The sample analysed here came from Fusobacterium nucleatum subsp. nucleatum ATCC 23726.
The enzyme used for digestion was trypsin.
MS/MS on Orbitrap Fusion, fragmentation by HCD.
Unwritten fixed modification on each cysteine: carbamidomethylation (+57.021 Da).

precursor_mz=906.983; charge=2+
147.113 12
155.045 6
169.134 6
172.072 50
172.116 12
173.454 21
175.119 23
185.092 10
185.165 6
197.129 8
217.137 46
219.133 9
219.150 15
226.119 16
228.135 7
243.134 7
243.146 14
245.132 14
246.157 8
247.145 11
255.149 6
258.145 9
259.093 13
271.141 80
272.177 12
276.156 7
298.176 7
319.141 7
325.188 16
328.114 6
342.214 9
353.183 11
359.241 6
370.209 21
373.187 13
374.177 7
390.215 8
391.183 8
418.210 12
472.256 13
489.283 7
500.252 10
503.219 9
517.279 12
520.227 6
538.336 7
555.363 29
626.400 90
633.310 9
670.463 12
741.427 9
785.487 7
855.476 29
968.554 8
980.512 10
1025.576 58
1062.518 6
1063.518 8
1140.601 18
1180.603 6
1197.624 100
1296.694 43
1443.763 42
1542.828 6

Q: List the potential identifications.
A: GNVVFVGDGINDAPVLAR 99%

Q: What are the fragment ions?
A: b2-NH3 (155.045) | internal PV-CO (169.134) | b2 (172.072) | y1 (175.119) | internal PV (197.129) | internal VF-CO (219.150) | internal IN (228.135) | a3 (243.146) | y2 (246.157) | internal VF (247.145) | b3 (271.141) | y3-NH3 (342.214) | b4-NH3 (353.183) | y3 (359.241) | b4 (370.209) | a5 (489.283) | b5-NH3 (500.252) | b5 (517.279) | y5-NH3 (538.336) | y5 (555.363) | y6 (626.400) | y7 (741.427) | y8 (855.476) | y9 (968.554) | y10 (1025.576) | y11 (1140.601) | y12-NH3 (1180.603) | y12 (1197.624) | y13 (1296.694) | y14 (1443.763) | y15 (1542.828)